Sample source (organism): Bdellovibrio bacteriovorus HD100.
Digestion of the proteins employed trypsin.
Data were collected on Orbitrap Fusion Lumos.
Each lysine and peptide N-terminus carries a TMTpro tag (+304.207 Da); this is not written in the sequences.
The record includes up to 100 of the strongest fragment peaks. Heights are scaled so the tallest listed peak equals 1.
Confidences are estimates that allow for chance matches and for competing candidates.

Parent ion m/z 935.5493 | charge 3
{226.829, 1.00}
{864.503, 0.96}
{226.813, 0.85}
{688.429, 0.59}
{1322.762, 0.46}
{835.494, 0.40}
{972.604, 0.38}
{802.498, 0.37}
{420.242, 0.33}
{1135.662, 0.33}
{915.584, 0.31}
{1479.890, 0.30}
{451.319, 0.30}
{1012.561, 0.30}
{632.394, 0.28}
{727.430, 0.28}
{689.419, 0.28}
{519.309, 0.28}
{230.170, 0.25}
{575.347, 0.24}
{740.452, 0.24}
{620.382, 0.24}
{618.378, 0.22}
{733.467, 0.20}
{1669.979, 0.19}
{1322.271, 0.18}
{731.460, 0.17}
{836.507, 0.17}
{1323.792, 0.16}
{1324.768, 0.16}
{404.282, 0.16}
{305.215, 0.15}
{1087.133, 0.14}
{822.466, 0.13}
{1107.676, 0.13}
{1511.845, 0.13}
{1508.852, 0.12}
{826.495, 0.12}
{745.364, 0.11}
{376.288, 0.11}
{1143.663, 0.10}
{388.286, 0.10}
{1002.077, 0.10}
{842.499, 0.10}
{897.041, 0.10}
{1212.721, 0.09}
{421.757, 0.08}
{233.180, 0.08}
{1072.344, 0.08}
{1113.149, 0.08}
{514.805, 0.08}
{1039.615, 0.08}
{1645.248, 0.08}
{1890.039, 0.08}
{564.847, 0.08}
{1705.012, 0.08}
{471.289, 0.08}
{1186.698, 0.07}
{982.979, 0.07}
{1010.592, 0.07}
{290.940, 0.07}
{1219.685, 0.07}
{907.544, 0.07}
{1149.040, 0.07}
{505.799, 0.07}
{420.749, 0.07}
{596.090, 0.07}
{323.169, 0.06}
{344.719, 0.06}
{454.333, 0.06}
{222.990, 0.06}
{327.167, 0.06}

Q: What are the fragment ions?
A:
whole tag: 305.22
b1: 420.24
y1: 451.32
b2: 519.31
b3: 632.39
b4: 689.42
y3: 727.43
b5: 802.50
y4: 826.50
y9^2: 835.49
b11^2: 897.04
b6: 915.58
b7: 972.60
y12^2: 1002.08
y6: 1012.56
b14^2: 1039.62
y14^2: 1087.13
a8: 1107.68
b15^2: 1113.15
b8: 1135.66
y15^2: 1143.66
y9: 1669.98
y11: 1890.04

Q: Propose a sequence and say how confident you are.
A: DVLGLLGYPQKGEVFEK
Conf.: 99%
Not ruled out: none found

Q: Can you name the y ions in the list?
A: y1, y3, y4, y6, y9, y11, y12, y14 and y15.